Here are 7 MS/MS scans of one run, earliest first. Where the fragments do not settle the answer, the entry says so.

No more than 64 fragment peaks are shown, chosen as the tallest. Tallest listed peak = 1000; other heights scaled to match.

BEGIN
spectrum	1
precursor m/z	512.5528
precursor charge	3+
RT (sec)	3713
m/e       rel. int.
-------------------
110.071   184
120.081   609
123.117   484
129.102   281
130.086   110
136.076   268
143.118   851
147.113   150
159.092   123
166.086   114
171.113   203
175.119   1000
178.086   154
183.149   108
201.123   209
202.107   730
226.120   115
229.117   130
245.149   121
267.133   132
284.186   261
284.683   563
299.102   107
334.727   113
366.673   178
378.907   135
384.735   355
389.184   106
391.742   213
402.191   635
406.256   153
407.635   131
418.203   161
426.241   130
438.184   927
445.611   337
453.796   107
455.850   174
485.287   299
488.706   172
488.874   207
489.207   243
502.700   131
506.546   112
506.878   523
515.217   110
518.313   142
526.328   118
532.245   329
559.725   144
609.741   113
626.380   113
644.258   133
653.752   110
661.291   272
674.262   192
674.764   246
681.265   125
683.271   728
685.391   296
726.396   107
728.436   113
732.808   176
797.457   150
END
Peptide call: AVFQYIDENQDR, carrying a calcium ion in place of two protons (+37.947 Da) at an undetermined site
How sure: 90%
From protein: Cytosolic non-specific dipeptidase (Cndp2, Q9D1A2)
Species: Mus musculus
What each peak is:
F immonium	120.081
Y immonium	136.076
a2	143.118
b2	171.113
y1	175.119
y6 2+	407.635
y3	418.203
y10 3+	455.850
y11 3+	488.874
y11 3+ isotope	489.207
precursor-H2O 3+	506.546
precursor-NH3 3+	506.878
y4-NH3	515.217
y4	532.245
y9 2+	609.741
y5-NH3	644.258
y5	661.291
y10-H2O 2+	674.262
y10-NH3 2+	674.764
y10 2+	683.271
y11 2+	732.808

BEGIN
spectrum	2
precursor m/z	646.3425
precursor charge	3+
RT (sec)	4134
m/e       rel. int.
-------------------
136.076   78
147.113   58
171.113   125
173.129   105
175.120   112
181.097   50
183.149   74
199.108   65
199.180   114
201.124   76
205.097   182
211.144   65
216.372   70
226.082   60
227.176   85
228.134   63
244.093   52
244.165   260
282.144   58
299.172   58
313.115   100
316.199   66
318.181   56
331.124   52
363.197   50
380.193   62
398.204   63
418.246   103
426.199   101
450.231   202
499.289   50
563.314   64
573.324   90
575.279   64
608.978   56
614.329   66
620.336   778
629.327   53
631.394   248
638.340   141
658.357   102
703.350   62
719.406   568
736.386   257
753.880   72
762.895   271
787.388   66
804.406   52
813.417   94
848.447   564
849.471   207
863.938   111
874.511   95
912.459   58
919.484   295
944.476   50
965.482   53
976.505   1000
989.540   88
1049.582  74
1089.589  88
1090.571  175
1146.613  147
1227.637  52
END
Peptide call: LPTTPEAHTDGSVPVFIR
How sure: 99%
Mods: none
Elemental formula: C87H137N23O27
From protein: Malonate--CoA ligase ACSF3, mitochondrial (Acsf3, Q3URE1)
Species: Mus musculus
Termini: one end was not made by the enzyme
What each peak is:
y1	175.120
a2	183.149
b2	211.144
y5 2+	316.199
y3-NH3	418.246
y11 2+	614.329
y5	631.394
y14-H2O 2+	753.880
y14 2+	762.895
y15-H2O 2+	804.406
y15 2+	813.417
y16 2+	863.938
y8	874.511
y17 2+	912.459
y9	989.540
y10	1090.571
y11	1227.637

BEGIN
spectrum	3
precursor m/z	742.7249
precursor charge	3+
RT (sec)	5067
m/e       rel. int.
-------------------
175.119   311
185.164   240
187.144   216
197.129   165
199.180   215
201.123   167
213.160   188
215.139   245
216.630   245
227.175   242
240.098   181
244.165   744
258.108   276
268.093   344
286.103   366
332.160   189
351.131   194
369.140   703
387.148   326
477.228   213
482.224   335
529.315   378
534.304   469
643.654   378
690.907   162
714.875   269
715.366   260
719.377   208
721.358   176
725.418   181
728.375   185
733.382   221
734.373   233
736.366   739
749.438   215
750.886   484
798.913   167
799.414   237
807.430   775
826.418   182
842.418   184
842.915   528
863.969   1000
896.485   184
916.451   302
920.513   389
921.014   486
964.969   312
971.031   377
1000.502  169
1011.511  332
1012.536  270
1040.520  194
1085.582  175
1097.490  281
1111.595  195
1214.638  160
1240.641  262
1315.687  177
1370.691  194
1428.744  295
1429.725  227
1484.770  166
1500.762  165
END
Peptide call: [Acetyl]-NETIILANTENTELRDLPK
How sure: 45%
Could also be: none of these (confidence 55%)
What each peak is:
int TI-CO	187.144
int TI-H2O	197.129
int II-CO	199.180
int TI	215.139
int II	227.175
y2	244.165
a2	258.108
b2-H2O	268.093
b2	286.103
b3-H2O	369.140
b3	387.148
b4-H2O	482.224
y9-H2O 2+	534.304
y12 2+	715.366
y13 2+	750.886
y14-NH3 2+	798.913
y14-NH3 2+ isotope	799.414
y14 2+	807.430
y15 2+	863.969
y16 2+	920.513
y16 2+ isotope	921.014
y17 2+	971.031
b9	1012.536
b18 2+	1040.520
y9	1085.582
y10	1214.638
y11	1315.687
y12	1429.725
y13	1500.762

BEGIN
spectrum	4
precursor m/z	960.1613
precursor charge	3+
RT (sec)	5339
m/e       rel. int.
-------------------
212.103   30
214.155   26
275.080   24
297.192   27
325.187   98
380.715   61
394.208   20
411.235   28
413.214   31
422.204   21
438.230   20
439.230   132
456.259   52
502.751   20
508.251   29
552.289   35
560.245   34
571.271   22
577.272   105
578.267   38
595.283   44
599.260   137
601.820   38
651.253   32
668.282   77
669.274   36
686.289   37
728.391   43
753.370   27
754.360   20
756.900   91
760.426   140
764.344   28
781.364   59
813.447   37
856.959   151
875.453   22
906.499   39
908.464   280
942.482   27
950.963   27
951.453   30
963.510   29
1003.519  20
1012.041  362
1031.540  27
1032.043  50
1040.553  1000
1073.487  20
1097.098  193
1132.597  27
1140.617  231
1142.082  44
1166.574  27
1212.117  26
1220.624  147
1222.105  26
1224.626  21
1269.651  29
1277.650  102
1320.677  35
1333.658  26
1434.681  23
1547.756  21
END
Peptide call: [Delta:H(2)C(2)]-IGQNC[Carbamidomethyl]SIGPNVSLGPGVVVEDGVC[Carbamidomethyl]IRR
How sure: 90%
Mods: an acetaldehyde adduct on the N-terminus, carbamidomethylation on C5 and carbamidomethylation on C24
From protein: Mannose-1-phosphate guanylyltransferase catalytic subunit beta (Gmppb, Q8BTZ7)
Species: Mus musculus
What each peak is:
int PN	212.103
int NC[Carbamidomethyl]	275.080
a3	297.192
b3	325.187
y6 2+	380.715
a4	411.235
b4-NH3	422.204
y7 2+	438.230
b4	439.230
y8 2+	502.751
y9 2+	552.289
b5	599.260
y10 2+	601.820
b6-H2O	668.282
b6-NH3	669.274
b6	686.289
y13 2+	728.391
y14 2+	756.900
y6	760.426
b7-H2O	781.364
y15 2+	813.447
y16 2+	856.959
y7	875.453
y17 2+	906.499
y18 2+	963.510
y19-NH3 2+	1003.519
y19 2+	1012.041
y20-H2O 2+	1031.540
y20-NH3 2+	1032.043
y20 2+	1040.553
y21 2+	1097.098
y22 2+	1140.617
b11	1166.574
y23-NH3 2+	1212.117
y23 2+	1220.624
y24 2+	1277.650

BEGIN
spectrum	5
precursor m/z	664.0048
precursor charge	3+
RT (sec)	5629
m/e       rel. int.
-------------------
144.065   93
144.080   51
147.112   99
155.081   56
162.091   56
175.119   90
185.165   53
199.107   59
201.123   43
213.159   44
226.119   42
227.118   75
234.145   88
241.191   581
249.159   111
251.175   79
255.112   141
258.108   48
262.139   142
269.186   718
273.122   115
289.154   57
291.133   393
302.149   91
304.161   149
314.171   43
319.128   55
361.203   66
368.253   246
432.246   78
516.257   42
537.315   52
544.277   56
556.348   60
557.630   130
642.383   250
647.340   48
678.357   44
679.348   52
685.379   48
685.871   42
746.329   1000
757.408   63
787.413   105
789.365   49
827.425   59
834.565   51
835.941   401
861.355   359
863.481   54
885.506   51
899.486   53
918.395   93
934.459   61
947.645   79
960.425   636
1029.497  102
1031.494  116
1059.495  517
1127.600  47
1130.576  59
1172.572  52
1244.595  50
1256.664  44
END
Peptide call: YLQEVINVLETDGH[Carbamidomethyl]FR
How sure: 20%
Could also be: YLQEVINVLETD[Carbamidomethyl]GHFR (confidence 15%); none of these (confidence 65%)
Too few site-determining ions to place the modification firmly.
What each peak is for the leading candidate:
y1	175.119
a2	249.159
y8 2+	516.257
y11 2+	679.348
y6	789.365
y7	918.395
y8	1031.494
y9	1130.576
y10	1244.595

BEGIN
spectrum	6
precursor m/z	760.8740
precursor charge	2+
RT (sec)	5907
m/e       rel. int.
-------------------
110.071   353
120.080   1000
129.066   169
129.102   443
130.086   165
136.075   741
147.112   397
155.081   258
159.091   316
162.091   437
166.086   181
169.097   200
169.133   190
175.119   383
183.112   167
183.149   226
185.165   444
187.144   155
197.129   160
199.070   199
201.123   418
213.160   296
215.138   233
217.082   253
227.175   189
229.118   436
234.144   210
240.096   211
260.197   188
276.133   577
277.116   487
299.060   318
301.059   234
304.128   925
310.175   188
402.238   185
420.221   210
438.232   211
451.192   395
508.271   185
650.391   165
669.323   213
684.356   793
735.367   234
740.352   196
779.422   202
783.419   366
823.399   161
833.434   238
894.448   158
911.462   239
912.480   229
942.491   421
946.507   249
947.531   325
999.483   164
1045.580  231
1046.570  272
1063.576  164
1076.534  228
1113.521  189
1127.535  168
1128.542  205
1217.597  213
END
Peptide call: [Delta:H(2)C(2)]-YNFQYELVQYK
How sure: 90%
Mods: an acetaldehyde adduct on the N-terminus
From protein: UDP-glucose:glycoprotein glucosyltransferase 1 (Uggt1, Q6P5E4)
Species: Mus musculus
What each peak is:
F immonium	120.080
y1-H2O	129.102
y1-NH3	130.086
Y immonium	136.075
y1	147.112
a1	162.091
a2	276.133
b2	304.128
y2	310.175
y3-H2O	420.221
y3	438.232
b3	451.192
y5	650.391
y6	779.422
y7	942.491
y9	1217.597

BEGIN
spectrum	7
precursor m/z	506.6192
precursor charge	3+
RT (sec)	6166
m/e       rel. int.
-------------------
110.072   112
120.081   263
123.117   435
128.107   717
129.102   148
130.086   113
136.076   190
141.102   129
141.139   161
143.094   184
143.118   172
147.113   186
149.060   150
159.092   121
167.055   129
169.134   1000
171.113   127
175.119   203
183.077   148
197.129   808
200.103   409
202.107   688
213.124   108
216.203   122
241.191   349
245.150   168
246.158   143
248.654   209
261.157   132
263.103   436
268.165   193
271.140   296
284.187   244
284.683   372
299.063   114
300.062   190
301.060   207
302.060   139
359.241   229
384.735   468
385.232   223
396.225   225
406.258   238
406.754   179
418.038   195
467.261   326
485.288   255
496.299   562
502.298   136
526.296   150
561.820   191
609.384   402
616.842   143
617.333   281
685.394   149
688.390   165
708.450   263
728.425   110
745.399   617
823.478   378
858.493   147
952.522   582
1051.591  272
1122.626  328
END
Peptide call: [Delta:H(2)C(2)]-VAAQAVEDVLHIAR
How sure: 85%
Could also be: none of these (confidence 15%)
Mods: an acetaldehyde adduct on the N-terminus
From protein: NAD kinase 2, mitochondrial (Nadk2, Q8C5H8)
Species: Mus musculus
What each peak is:
H immonium	110.072
int AV-CO	143.118
a2	169.134
int AV	171.113
y1	175.119
b2	197.129
int AQ	200.103
y2	246.158
y4 2+	248.654
b3	268.165
int AAQ	271.140
y3	359.241
b4	396.225
b5	467.261
y4	496.299
y9 2+	526.296
y10 2+	561.820
y5	609.384
y11-H2O 2+	616.842
y11-NH3 2+	617.333
y6	708.450
y7	823.478
y8	952.522
y9	1051.591
y10	1122.626

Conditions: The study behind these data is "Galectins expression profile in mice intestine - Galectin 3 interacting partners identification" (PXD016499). The biological material was derived from Mus musculus. The proteins underwent trypsin digestion. Precursor fragmentation: HCD.